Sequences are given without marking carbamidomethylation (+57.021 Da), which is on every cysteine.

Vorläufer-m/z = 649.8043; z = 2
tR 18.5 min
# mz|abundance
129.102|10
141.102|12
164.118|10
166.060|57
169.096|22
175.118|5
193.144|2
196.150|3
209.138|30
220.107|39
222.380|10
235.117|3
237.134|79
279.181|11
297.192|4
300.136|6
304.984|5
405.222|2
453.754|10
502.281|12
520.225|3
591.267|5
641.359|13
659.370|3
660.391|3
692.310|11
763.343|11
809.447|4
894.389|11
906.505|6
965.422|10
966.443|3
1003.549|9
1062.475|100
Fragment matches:
m/z 141.102: int. PA-CO
m/z 169.096: int. PA
m/z 175.118: y1
m/z 209.138: a2
m/z 235.117: int. HP
m/z 237.134: b2
m/z 300.136: int. PAM
m/z 405.222: b4
m/z 520.225: y5
m/z 591.267: y6
m/z 692.310: y7
m/z 763.343: y8
m/z 894.389: y9
m/z 965.422: y10
m/z 1062.475: y11
Possible sequences:
1) VHPAMATAAGGCR (0.99)
Modified residues: only the fixed ones | Chemical formula: C52H87N19O16S2 | Calculated monoisotopic mass: 1297.6020 Da | Precursor error: -6.1 ppm | Matched intensity: 59% | Protein match: Splicing factor 1 (Sf1, F6SRV1) | Taxon: Mus musculus | Precursor neutral mass: 1297.594 Da | Stretches of unproven order: V1-H2, A9-C12

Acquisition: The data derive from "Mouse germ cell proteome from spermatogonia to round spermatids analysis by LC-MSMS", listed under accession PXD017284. The biological source of the sample is Mus musculus. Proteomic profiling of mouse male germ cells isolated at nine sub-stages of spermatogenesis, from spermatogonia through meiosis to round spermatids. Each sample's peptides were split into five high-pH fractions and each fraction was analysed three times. Sample details: material: male germ cells; fraction: fraction 4. The digesting enzyme was trypsin. Acquisition: HCD on Q Exactive HF.